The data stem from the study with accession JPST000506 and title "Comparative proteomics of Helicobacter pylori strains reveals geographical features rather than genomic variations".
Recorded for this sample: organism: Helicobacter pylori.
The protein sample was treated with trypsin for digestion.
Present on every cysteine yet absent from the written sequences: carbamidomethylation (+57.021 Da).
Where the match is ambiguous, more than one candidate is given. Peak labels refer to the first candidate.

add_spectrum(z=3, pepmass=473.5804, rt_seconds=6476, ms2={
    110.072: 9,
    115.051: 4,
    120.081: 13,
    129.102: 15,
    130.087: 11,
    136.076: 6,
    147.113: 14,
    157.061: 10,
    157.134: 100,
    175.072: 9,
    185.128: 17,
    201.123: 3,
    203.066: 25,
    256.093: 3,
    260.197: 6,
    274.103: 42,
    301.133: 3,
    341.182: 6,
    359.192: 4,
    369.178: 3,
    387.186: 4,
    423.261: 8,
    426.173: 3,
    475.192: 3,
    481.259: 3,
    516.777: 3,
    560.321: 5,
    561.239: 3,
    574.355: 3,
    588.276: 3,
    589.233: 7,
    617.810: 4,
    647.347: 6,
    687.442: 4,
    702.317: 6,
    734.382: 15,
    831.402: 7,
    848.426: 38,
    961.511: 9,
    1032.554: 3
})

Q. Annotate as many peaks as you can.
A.
  147.113 y_1 +K
  260.197 y_2 +L
  423.261 y_3 +Y
  560.321 y_4 +H
  647.347 y_5 +S
  734.382 y_6 +S
  848.426 y_7 +N
  961.511 y_8 +I
  481.259 y_8^2+
  1032.554 y_9 +A
  516.777 y_9^2+
  617.810 y_11^2+ +SD
  185.128 b_2 +AL
  387.186 b_4 +SD
  129.102 y_1-H2O
  130.087 y_1-NH3
  831.402 y_7-NH3
  369.178 b_4-H2O
  157.134 a_2
  359.192 a_4
  157.061 int SS-H2O
  175.072 int SS
  201.123 int LS
  203.066 int SD
  256.093 int SDA-H2O
  274.103 int SDA
  426.173 int NSSH
  475.192 int SSHY
  110.072 Imm-H
  136.076 Imm-Y

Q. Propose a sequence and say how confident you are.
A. {"ALSDAINSSHYLK": "99%"}

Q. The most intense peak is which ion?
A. Ion a_2 is the peak at m/z 157.134: the first 2 residues (AL), charge 1+, minus CO.

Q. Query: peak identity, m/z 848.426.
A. The ion observed at m/z 848.426 is y_7. It represents the last 7 residues (NSSHYLK), charge 1+.

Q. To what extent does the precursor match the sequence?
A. The calculated m/z comes out at 473.5807, for an error of -0.5 ppm.